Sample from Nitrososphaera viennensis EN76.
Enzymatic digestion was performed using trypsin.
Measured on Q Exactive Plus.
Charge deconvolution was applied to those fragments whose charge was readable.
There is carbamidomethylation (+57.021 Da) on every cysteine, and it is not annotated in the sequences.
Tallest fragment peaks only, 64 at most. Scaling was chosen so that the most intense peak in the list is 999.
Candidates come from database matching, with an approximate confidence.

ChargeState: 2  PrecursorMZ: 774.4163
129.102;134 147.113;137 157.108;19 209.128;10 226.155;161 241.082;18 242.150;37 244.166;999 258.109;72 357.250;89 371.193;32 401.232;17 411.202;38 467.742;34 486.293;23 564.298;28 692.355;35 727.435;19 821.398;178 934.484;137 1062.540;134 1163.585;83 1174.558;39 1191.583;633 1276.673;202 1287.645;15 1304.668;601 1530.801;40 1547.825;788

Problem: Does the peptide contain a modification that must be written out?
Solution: No, none to report.

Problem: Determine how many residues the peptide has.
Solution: The peptide has 12 residues.

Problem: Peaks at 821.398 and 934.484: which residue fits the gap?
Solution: The difference is 113.086, which corresponds to leucine or isoleucine (L/I), residue mass 113.084.

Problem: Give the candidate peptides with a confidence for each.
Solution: RLMYQELQELPK
Reliability: 99%
Alternative assignments: none

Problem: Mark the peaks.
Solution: 129.102: y1-H2O | 147.113: y1 | 226.155: y2-H2O | 242.150: internal LQ | 244.166: y2 | 258.109: internal QE | 357.250: y3 | 371.193: internal QEL | 401.232: b3 | 411.202: b6++ | 467.742: b7++ | 486.293: y4 | 564.298: b4 | 692.355: b5 | 727.435: y6 | 821.398: b6 | 934.484: b7 | 1062.540: b8 | 1163.585: a9 | 1174.558: b9-NH3 | 1191.583: b9 | 1276.673: a10 | 1287.645: b10-NH3 | 1304.668: b10 | 1547.825: precursor

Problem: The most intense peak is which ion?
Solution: The ion y2 gives the peak at m/z 244.166; it corresponds to the last 2 residues (PK), charge 1+.

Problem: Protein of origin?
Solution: Large ribosomal subunit protein uL10 (rpl10p, A0A060HH77), residues 18 to 29.

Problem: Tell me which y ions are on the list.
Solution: y1, y2, y3, y4 and y6.

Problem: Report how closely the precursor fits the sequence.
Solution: A theoretical m/z of 774.4162 puts the error at +0.2 ppm.